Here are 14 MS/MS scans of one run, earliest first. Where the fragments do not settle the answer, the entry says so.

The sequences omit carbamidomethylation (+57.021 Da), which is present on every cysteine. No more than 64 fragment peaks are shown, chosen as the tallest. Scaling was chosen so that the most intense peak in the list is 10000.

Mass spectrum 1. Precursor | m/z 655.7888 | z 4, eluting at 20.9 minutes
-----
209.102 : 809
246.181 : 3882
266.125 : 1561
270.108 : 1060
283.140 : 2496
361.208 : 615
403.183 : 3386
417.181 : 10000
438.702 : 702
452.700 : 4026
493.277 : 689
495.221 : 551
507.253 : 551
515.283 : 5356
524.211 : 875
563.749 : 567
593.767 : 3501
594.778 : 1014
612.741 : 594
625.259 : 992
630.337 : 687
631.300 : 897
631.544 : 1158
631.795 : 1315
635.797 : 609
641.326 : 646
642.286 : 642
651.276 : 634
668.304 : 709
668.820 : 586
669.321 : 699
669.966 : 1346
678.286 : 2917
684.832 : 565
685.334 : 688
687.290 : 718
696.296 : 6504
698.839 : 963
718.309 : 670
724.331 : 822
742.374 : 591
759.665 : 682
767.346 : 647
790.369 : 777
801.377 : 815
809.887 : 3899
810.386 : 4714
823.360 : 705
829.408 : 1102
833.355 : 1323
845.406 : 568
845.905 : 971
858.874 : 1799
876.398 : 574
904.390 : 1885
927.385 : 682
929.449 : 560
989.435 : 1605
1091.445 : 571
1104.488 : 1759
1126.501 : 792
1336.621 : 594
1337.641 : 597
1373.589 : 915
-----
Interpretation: HQEETAHAPGQPLHCSTGS[Phospho]PGDVK (prob. 0.85); or HQEETAHAPGQPLHCST[Phospho]GSPGDVK (prob. 0.05); or HQEETAHAPGQPLHCS[Phospho]TGSPGDVK (prob. 0.05)
Same sequence; the site is what is uncertain.
Ion assignments (first sequence): internal AH = 209.102 | y2 = 246.181 | b2 = 266.125 | internal PGD = 270.108 | internal PGQ = 283.140 | y3 = 361.208 | b7++ = 417.181 | b8++ = 452.700 | internal PGQPL = 493.277 | y10-H3PO4++ = 495.221 | y5 = 515.283 | b4 = 524.211 | y11-H3PO4++ = 563.749 | b11++ = 593.767 | y11++ = 612.741 | b5 = 625.259 | internal PGQPLH = 630.337 | y7-H3PO4 = 641.326 | b12++ = 642.286 | a6 = 668.304 | y13-H3PO4++ = 668.820 | y13-H3PO4++ isotope = 669.321 | b6-H2O = 678.286 | b6 = 696.296 | b13++ = 698.839 | y8-H3PO4 = 742.374 | y16-H3PO4++ = 809.887 | y16-H3PO4++ isotope = 810.386 | y9-H3PO4 = 829.408 | b7 = 833.355 | y17-H3PO4++ = 845.406 | y17-H3PO4++ isotope = 845.905 | y16++ = 858.874 | a8 = 876.398 | b8 = 904.390 | y9 = 927.385 | y10-H3PO4 = 989.435 | y21-H2O++ = 1104.488 | y11-H3PO4 = 1126.501 | y13-H3PO4 = 1336.621

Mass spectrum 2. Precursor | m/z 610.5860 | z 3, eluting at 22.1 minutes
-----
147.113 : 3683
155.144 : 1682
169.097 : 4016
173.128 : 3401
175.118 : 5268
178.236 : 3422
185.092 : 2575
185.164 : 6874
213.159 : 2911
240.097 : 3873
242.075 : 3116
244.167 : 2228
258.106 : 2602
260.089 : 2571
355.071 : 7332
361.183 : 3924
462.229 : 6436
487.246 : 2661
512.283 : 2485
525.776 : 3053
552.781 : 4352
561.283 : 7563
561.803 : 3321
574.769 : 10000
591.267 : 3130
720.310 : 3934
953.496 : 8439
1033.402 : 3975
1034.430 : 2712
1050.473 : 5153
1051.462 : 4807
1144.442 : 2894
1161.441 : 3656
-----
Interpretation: IVDSGVQT[Phospho]DDEETADR (prob. 0.90)
Ion assignments: y1 = 175.118 | a2 = 185.164 | b2 = 213.159 | internal DSG-H2O = 242.075 | internal DSG = 260.089 | y3 = 361.183 | y4 = 462.229 | y5 = 591.267 | y6 = 720.310 | y9-H3PO4 = 1033.402

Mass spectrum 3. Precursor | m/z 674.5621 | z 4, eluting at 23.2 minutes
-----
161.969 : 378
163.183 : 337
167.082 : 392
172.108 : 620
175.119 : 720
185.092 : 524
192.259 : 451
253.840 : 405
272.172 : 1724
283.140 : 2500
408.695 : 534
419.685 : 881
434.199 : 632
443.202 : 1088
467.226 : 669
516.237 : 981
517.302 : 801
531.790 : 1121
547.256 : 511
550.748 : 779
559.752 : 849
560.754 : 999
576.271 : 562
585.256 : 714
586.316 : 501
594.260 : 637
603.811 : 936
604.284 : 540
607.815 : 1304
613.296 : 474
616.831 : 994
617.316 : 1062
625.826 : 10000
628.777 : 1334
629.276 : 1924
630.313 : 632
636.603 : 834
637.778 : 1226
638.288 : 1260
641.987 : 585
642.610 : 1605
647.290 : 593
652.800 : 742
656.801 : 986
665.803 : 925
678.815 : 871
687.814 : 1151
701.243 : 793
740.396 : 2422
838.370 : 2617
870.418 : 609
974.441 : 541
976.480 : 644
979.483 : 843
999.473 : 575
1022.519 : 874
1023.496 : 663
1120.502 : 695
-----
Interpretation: GAHAHSGPTSAGSSSVPSPGQPGS[Phospho]PSVSK (prob. 0.85)
Ion assignments: internal PGQ = 283.140 | b9++ = 408.695 | y8++ = 419.685 | b10-H2O++ = 443.202 | internal PSPGQ = 467.226 | b12++ = 516.237 | y5 = 517.302 | b13-H2O++ = 550.748 | b13++ = 559.752 | y11++ = 560.754 | y6-H3PO4 = 586.316 | b14-H2O++ = 594.260 | y13-H3PO4++ = 603.811 | b15-H2O++ = 637.778 | y13++ = 652.800 | y8-H3PO4 = 740.396 | y8 = 838.370 | b11 = 974.441 | y11-H3PO4 = 1022.519 | y11 = 1120.502

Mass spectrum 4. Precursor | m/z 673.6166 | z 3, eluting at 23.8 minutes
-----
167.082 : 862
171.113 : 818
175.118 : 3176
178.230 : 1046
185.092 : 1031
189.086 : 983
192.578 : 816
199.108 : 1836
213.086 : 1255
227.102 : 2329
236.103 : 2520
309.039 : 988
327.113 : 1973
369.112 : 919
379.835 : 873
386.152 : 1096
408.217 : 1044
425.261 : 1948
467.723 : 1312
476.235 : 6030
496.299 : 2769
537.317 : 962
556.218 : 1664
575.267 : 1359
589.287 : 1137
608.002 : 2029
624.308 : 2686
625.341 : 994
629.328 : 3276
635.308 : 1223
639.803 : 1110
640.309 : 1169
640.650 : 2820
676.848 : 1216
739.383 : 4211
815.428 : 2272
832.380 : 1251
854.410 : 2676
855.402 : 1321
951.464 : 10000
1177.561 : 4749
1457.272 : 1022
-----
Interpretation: STS[Phospho]PCQTPEPDNEAHIR (prob. 0.95)
Ion assignments: internal TP-CO = 171.113 | y1 = 175.118 | internal PD-CO = 185.092 | b2 = 189.086 | internal TP = 199.108 | internal PD = 213.086 | internal PE = 227.102 | internal PCQ = 386.152 | y3 = 425.261 | y8-NH3++ = 467.723 | y8++ = 476.235 | y4 = 496.299 | y10++ = 589.287 | y5 = 625.341 | y11++ = 639.803 | y11++ isotope = 640.309 | y6 = 739.383 | y14++ = 832.380 | y7 = 854.410 | y8 = 951.464 | y10 = 1177.561

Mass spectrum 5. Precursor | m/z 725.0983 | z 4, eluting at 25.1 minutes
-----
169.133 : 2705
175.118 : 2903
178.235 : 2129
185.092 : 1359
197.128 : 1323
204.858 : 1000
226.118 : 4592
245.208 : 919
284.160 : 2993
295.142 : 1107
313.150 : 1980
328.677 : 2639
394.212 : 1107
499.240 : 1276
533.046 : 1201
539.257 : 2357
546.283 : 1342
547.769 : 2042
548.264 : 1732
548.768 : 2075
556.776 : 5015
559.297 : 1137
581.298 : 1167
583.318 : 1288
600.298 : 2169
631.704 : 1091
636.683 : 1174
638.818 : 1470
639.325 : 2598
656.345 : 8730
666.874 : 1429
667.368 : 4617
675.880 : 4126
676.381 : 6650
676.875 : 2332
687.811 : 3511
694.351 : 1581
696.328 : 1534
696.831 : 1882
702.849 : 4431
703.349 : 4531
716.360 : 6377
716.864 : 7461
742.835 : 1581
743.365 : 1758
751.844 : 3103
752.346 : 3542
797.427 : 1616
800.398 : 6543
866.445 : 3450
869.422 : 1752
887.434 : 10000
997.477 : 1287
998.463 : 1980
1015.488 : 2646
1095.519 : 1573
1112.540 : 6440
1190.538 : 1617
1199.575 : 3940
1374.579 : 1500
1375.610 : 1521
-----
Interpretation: SPSQQRLS[Phospho]PQGQQPVSPQSGSPQQQR (prob. 0.90)
Ion assignments: internal PV-CO = 169.133 | y1 = 175.118 | b2 = 185.092 | internal PV = 197.128 | internal PQ = 226.118 | internal PVS = 284.160 | internal PSQ-H2O = 295.142 | internal PSQ = 313.150 | y5++ = 328.677 | y9-H2O++ = 499.240 | internal PQGQQ = 539.257 | b10-H3PO4++ = 546.283 | y10-H2O++ = 547.769 | y10-NH3++ = 548.264 | y10-NH3++ isotope = 548.768 | y10++ = 556.776 | y4 = 559.297 | y11++ = 600.298 | b12-H3PO4++ = 638.818 | y5-NH3 = 639.325 | y5 = 656.345 | b12++ = 687.811 | b13-H3PO4++ = 702.849 | b13-H3PO4++ isotope = 703.349 | b13-H2O++ = 742.835 | b13++ = 751.844 | b13++ isotope = 752.346 | b7 = 797.427 | y7 = 800.398 | b8-H3PO4 = 866.445 | y8-H2O = 869.422 | y8 = 887.434 | y9-H2O = 997.477 | y9-NH3 = 998.463 | y9 = 1015.488 | y10-NH3 = 1095.519 | y10 = 1112.540 | y11 = 1199.575

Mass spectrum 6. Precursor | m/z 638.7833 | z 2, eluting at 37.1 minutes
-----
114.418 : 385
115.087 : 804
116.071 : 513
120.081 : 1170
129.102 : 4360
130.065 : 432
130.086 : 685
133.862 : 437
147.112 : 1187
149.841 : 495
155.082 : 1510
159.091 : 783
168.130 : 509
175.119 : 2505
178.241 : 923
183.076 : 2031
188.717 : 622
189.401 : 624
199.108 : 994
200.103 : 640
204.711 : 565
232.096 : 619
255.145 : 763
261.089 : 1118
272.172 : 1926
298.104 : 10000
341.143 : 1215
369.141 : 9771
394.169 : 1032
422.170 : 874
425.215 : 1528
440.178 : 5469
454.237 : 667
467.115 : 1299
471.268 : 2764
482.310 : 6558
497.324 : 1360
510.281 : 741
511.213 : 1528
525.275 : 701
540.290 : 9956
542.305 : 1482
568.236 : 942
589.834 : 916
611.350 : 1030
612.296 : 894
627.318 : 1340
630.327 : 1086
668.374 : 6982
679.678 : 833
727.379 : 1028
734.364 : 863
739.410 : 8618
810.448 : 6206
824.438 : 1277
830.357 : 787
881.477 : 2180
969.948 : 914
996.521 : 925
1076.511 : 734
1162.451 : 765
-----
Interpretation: [Acetyl]-S[Phospho]ADAAAGEPLPR (prob. 0.99)
Ion assignments: y1 = 175.119 | b2-H3PO4 = 183.076 | internal AAG = 200.103 | y2-NH3 = 255.145 | y2 = 272.172 | b3-H3PO4 = 298.104 | b4-H3PO4 = 369.141 | b5-H3PO4 = 440.178 | b4 = 467.115 | y4 = 482.310 | b6-H3PO4 = 511.213 | y11-H2O++ = 525.275 | b7-H3PO4 = 568.236 | y5 = 611.350 | y6 = 668.374 | y7 = 739.410 | y8 = 810.448 | y9 = 881.477 | y10 = 996.521

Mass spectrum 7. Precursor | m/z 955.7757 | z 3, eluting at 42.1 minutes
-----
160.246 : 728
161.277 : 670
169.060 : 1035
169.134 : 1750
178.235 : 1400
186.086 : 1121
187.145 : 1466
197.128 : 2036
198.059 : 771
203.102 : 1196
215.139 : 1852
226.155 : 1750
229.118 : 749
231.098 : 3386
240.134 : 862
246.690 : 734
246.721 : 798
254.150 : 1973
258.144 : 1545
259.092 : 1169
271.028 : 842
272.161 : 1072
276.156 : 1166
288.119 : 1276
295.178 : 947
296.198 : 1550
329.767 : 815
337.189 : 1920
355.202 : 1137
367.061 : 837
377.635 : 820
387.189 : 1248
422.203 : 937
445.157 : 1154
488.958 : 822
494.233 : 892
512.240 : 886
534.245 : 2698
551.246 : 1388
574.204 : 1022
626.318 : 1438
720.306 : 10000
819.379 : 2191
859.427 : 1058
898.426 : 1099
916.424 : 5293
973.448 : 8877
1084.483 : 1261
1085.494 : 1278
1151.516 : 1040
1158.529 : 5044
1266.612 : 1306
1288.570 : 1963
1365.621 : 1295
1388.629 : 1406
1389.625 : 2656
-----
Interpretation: LTVENS[Phospho]PKQETGITEGQGPVGEEEEK (prob. 0.90); or LTVENSPKQET[Phospho]GITEGQGPVGEEEEK (prob. 0.05)
Same sequence; the site is what is uncertain.
Ion assignments (first sequence): internal GQ = 186.086 | a2 = 187.145 | b2-H2O = 197.128 | y3++ = 203.102 | b2 = 215.139 | internal PK = 226.155 | internal VE = 229.118 | internal ET = 231.098 | internal GPV = 254.150 | y2-H2O = 258.144 | internal EE = 259.092 | internal TGI = 272.161 | y2 = 276.156 | internal ETG = 288.119 | b3-H2O = 296.198 | y3-H2O = 387.189 | internal GEEE = 445.157 | internal PVGEE = 512.240 | y4 = 534.245 | y10++ = 551.246 | b6-H3PO4 = 626.318 | y6 = 720.306 | y7 = 819.379 | y8-H2O = 898.426 | y8 = 916.424 | y9 = 973.448 | y10-NH3 = 1084.483 | y10-NH3 isotope = 1085.494 | y11 = 1158.529 | b12-H3PO4 = 1266.612 | y13 = 1388.629

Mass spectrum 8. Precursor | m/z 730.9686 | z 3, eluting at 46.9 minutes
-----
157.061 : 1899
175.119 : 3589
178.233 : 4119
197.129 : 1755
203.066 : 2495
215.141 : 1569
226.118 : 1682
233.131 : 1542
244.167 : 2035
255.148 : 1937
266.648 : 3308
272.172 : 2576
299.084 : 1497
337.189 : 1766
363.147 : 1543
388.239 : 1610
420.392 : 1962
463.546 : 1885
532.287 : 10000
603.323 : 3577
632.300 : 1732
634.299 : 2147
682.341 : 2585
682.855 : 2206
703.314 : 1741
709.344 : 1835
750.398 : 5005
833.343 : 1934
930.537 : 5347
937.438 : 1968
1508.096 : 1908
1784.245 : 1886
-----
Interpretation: SDGESDS[Phospho]PEKEAEFAPYPR (prob. 0.65); or SDGES[Phospho]DSPEKEAEFAPYPR (prob. 0.20)
Same sequence; the site is what is uncertain.
Ion assignments (first sequence): y1 = 175.119 | b2 = 203.066 | y2-NH3 = 255.148 | y4++ = 266.648 | y2 = 272.172 | y4 = 532.287 | y5 = 603.323 | y6 = 750.398

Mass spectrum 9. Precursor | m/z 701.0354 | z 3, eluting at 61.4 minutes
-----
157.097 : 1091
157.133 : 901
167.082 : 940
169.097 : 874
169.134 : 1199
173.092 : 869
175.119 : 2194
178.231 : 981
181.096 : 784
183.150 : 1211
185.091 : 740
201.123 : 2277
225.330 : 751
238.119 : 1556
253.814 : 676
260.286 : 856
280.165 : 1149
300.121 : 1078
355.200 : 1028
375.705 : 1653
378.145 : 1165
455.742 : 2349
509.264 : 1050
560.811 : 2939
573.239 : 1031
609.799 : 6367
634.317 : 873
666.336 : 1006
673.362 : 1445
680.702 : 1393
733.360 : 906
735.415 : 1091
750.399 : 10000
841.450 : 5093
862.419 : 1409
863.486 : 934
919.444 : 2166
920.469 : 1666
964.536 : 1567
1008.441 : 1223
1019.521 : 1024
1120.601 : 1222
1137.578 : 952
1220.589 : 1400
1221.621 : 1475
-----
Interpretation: DIDKQYVGFATLPNQVHR (prob. 0.90)
Ion assignments: y1 = 175.119 | a2 = 201.123 | y6++ = 375.705 | y6 = 750.399 | b7 = 862.419 | y7 = 863.486 | b8 = 919.444 | y8 = 964.536 | b10 = 1137.578 | b11-H2O = 1220.589

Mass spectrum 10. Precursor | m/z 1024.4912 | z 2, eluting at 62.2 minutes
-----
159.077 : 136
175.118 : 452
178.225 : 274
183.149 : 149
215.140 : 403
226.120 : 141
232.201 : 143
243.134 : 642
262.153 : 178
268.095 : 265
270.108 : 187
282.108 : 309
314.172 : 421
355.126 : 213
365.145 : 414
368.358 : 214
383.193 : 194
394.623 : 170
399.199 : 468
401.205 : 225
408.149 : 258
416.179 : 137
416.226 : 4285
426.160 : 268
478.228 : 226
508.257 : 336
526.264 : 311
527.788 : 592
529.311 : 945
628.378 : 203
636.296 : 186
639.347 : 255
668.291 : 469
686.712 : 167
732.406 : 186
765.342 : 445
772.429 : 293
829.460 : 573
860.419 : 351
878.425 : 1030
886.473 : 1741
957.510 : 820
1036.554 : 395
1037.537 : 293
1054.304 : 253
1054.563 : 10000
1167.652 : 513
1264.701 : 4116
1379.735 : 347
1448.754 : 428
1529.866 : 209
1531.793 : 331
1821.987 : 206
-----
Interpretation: LEASTS[Phospho]DPLPAGGGSVLPGSR (prob. 0.85); or LEAST[Phospho]SDPLPAGGGSVLPGSR (prob. 0.10)
Same sequence; the site is what is uncertain.
Ion assignments (first sequence): internal AS = 159.077 | y1 = 175.118 | a2 = 215.140 | internal PAG = 226.120 | b2 = 243.134 | y2 = 262.153 | b3 = 314.172 | b4-H2O = 383.193 | y4-NH3 = 399.199 | b4 = 401.205 | y4 = 416.226 | y12++ = 527.788 | y5 = 529.311 | y6 = 628.378 | y8 = 772.429 | y9 = 829.460 | y10 = 886.473 | y11 = 957.510 | y12-H2O = 1036.554 | y12-NH3 = 1037.537 | y12 = 1054.563 | y13 = 1167.652 | y14 = 1264.701 | y15 = 1379.735 | y16-H3PO4 = 1448.754

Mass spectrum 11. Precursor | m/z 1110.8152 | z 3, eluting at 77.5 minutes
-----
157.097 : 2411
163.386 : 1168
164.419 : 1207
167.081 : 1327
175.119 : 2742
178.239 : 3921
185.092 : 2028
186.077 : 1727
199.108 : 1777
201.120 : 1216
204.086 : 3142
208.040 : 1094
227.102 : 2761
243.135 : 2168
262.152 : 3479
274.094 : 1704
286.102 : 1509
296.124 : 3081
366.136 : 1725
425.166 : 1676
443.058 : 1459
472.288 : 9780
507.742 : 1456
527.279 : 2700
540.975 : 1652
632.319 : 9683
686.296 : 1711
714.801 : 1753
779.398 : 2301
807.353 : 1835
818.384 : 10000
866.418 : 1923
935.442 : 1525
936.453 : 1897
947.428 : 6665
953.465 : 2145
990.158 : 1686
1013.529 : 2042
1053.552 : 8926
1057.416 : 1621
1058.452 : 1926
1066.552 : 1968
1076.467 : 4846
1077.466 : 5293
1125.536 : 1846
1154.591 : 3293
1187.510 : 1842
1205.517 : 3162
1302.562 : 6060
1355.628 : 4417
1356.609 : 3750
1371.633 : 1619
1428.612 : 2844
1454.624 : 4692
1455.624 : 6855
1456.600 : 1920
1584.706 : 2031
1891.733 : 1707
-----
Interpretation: KISSESFSSLSSDYLETS[Phospho]PEEEGECPLSR (prob. 0.95)
Ion assignments: y1 = 175.119 | internal PE-CO = 199.108 | internal PE = 227.102 | internal LE = 243.135 | y2 = 262.152 | y4 = 472.288 | b5-H2O = 527.279 | b6 = 632.319 | y12-H3PO4++ = 686.296 | b7 = 779.398 | y7 = 818.384 | b8 = 866.418 | b9-H2O = 935.442 | y8 = 947.428 | b9 = 953.465 | y9-H2O = 1058.452 | b10 = 1066.552 | y9 = 1076.467 | y9 isotope = 1077.466 | y10-H2O = 1187.510 | y10 = 1205.517 | y11 = 1302.562 | b13 = 1355.628

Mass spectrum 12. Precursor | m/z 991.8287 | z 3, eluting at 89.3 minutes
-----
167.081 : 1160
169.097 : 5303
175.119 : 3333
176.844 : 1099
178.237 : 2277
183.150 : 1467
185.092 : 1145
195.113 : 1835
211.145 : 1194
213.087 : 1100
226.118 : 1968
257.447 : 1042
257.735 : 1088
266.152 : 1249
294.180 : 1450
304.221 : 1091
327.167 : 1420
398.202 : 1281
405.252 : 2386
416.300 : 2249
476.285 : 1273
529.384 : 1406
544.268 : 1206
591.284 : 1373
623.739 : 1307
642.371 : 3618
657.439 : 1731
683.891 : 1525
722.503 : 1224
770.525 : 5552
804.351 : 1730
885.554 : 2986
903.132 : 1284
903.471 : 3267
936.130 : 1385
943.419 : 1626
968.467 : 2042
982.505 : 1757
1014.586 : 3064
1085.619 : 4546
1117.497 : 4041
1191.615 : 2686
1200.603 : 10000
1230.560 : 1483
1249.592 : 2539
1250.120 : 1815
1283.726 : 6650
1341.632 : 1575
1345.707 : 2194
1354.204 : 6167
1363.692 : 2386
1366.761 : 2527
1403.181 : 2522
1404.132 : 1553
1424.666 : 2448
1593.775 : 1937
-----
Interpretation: APPPLPPVYSMETET[Phospho]PTAEDIQLLKR (prob. 0.95)
Ion assignments: b2 = 169.097 | y1 = 175.119 | internal PL-CO = 183.150 | internal PP = 195.113 | internal PL = 211.145 | b3 = 266.152 | internal PPV = 294.180 | internal PPPL = 405.252 | y3 = 416.300 | b5 = 476.285 | y4 = 529.384 | y11++ = 642.371 | y5 = 657.439 | y12-H3PO4++ = 683.891 | y6 = 770.525 | y7 = 885.554 | y8 = 1014.586 | y9 = 1085.619 | y21-H3PO4++ = 1200.603 | y21++ = 1249.592 | y11 = 1283.726 | y24-H3PO4++ = 1354.204 | y12-H3PO4 = 1366.761 | y24++ = 1403.181 | y13 = 1593.775

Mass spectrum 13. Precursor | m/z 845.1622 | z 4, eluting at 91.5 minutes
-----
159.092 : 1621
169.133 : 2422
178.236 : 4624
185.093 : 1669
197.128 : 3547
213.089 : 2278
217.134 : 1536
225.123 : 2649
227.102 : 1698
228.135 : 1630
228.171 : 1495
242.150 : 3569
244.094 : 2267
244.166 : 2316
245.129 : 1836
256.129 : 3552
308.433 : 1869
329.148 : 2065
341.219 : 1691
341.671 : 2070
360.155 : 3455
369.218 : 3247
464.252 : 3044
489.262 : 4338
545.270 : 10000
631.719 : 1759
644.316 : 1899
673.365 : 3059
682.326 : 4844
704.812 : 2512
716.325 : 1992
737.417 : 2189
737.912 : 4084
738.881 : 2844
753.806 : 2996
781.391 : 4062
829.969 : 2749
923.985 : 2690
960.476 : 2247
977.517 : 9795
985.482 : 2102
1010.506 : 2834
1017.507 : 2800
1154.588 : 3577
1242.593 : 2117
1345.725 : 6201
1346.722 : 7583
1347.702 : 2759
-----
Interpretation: AAADPFDTS[Phospho]SGS[Phospho]VQLIAIKPSALPVVHPASDR (prob. 0.15); or AAADPFDTSS[Phospho]GS[Phospho]VQLIAIKPSALPVVHPASDR (prob. 0.10); or AAADPFDTS[Phospho]S[Phospho]GSVQLIAIKPSALPVVHPASDR (prob. 0.10); or AAADPFDT[Phospho]SSGS[Phospho]VQLIAIKPSALPVVHPASDR (prob. 0.05)
Same sequence; the site is what is uncertain.
Ion assignments (first sequence): internal PSA = 256.129 | b4 = 329.148 | internal VQL = 341.219 | y6++ = 341.671 | y3-NH3 = 360.155 | y9++ = 489.262 | y5 = 545.270 | y13++ = 673.365 | y6 = 682.326 | y14++ = 737.417 | y7 = 781.391 | y9 = 977.517 | y13 = 1345.725 | y13 isotope = 1346.722

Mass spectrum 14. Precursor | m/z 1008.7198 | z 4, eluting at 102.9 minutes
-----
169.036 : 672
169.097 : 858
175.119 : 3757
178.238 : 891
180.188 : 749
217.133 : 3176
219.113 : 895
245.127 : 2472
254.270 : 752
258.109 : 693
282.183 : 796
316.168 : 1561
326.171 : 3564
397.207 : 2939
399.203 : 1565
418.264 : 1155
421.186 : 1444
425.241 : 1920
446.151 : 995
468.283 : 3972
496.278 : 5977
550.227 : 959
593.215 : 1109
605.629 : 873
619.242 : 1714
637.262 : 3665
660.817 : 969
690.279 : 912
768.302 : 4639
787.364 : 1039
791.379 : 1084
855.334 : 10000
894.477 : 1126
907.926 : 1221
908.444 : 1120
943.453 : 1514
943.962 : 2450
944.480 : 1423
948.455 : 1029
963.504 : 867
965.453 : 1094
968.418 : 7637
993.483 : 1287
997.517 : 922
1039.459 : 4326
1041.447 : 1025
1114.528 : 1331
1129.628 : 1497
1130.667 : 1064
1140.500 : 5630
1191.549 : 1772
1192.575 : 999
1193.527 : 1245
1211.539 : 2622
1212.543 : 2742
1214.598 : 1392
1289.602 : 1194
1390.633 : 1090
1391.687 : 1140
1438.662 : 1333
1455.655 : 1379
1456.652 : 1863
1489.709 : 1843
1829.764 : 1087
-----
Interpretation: APLDVPES[Phospho]PKPFSQIQAVFAGSDDPFATALSMSEMDR (prob. 0.85); or APLDVPESPKPFS[Phospho]QIQAVFAGSDDPFATALSMSEMDR (prob. 0.10)
Same sequence; the site is what is uncertain.
Ion assignments (first sequence): b2 = 169.097 | y1 = 175.119 | internal PF-CO = 217.133 | internal FA = 219.113 | internal PF = 245.127 | b3 = 282.183 | internal PFA = 316.168 | internal PLD = 326.171 | b4 = 397.207 | y3 = 421.186 | internal PLDV = 425.241 | a5 = 468.283 | b5 = 496.278 | y4 = 550.227 | y5-H2O = 619.242 | y5 = 637.262 | y6 = 768.302 | b14++ = 787.364 | b8-H3PO4 = 791.379 | y7 = 855.334 | b17-H3PO4++ = 894.477 | b16++ = 907.926 | b17++ = 943.453 | b17++ isotope = 943.962 | y8 = 968.418 | y9 = 1039.459 | b10 = 1114.528 | y10 = 1140.500 | y11-H2O = 1193.527 | y11 = 1211.539 | y33+++ = 1212.543 | y13 = 1455.655 | y13 isotope = 1456.652 | y17 = 1829.764

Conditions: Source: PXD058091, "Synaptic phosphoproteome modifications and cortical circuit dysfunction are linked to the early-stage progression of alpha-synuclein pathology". Organism: Mus musculus. The sample: strain: C57; material: sensorimotor cortex homogenate; treatment: alpha-synuclein preformed fibrils; time: 3 months post-injection; extract: phosphopeptide enrichment (PolyMAC). The digest was prepared with trypsin. Fragmentation was carried out by HCD, with Orbitrap Fusion Lumos as the instrument.